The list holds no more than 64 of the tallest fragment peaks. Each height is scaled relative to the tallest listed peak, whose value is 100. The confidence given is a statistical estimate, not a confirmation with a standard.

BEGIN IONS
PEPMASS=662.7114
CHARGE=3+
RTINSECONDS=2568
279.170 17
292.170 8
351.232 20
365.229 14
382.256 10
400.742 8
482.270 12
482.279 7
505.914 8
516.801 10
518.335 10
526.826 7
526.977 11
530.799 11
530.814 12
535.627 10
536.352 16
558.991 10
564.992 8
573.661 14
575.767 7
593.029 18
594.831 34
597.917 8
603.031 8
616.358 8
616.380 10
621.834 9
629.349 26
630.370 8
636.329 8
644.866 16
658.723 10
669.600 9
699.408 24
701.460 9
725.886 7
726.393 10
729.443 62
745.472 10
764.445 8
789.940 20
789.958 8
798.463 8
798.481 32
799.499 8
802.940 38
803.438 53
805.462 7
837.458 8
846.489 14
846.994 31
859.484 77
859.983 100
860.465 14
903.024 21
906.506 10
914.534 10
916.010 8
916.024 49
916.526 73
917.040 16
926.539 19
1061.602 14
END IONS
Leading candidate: RPKSFIPSFQVYKLLY 99%
Elemental formula: C98H148N22O22 | Theoretical neutral mass: 1985.1139 Da | Explained intensity: 38% | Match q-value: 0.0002 | Order not shown by the fragments: R1-K3, S4-F5, P7-F9
Fragment ions: 536.352: y4, 699.408: y5 +Y, 798.481: y6 +V, 926.539: y7 +Q, 629.349: y10^2 +PSF, 802.940: y13^2 +SFI, 535.627: y13^3, 382.256: b3 +RPK, 616.358: b5 +SF, 729.443: b6 +I, 365.229: b6^2, 530.799: b9^2 +PSF, 594.831: b10^2 +Q, 725.886: b12^2 +VY, 789.940: b13^2 +K, 846.489: b14^2 +L, 903.024: b15^2 +L, 518.335: y4-H2O, 906.506: y15-H2O^2, 726.393: b12^2 isotope, 803.438: y13^2 isotope

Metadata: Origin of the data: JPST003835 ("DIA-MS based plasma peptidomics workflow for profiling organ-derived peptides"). The sample derives from Mus musculus. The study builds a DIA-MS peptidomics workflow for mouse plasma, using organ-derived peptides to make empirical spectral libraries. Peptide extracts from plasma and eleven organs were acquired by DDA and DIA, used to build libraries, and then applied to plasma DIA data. Conditions of this sample: material: liver; extract: endogenous peptide extract. There was no protease digestion in this experiment. Instrument for these spectra: timsTOF HT.